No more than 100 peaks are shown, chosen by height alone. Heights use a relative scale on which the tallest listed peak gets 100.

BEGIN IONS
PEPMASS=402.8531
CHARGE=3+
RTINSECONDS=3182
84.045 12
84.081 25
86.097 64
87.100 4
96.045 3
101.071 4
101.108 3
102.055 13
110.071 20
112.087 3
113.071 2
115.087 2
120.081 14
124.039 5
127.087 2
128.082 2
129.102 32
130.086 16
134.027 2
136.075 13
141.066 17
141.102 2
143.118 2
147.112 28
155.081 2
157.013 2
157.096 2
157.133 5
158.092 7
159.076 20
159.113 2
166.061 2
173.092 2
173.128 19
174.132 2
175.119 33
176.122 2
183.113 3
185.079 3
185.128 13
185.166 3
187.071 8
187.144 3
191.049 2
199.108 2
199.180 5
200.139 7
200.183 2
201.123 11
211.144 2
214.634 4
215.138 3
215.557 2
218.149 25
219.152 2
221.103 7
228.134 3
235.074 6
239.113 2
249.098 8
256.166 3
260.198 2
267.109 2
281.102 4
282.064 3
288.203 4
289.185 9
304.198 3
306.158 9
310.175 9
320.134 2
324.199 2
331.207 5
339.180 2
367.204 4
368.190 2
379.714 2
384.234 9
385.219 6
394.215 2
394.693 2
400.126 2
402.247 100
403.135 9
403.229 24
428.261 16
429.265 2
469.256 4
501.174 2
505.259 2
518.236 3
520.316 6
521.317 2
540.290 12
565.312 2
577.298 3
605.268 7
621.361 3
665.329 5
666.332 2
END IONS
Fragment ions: 86.097 -> imm L/I | 129.102 -> y1-H2O | 147.112 -> y1 | 84.081 -> imm K-NH3 | 110.071 -> imm H | 159.076 -> a2 | 130.086 -> y1-NH3 | 136.075 -> imm Y | 102.055 -> imm E | 84.045 -> imm E-H2O | 310.175 -> y2 | 187.071 -> b2 | 520.316 -> y4 | 87.100 -> imm L/I isotope | 621.361 -> y5 | 101.108 -> imm K | 501.174 -> internal TC[+58.0055]HT | 400.126 -> internal TC[+58.0055]H | 521.317 -> y4 isotope | 379.714 -> y6 2+
First choice: GETC[+58.0055]HTPLYK
Reliability: high, 99%
PTMs: carboxymethylation on C4 | Elemental formula: C52H79N13O18S | Calculated mass: 1205.5387 Da | Bonds covered: 6 of 9 | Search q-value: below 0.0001 | From protein: Contactin-associated protein 1 (CNTNAP1, U3F7V4)

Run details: Species listed for the study: Callithrix jacchus and Mus musculus. Proteins were proteolysed with trypsin. Run on Q Exactive HF-X, fragmented with HCD.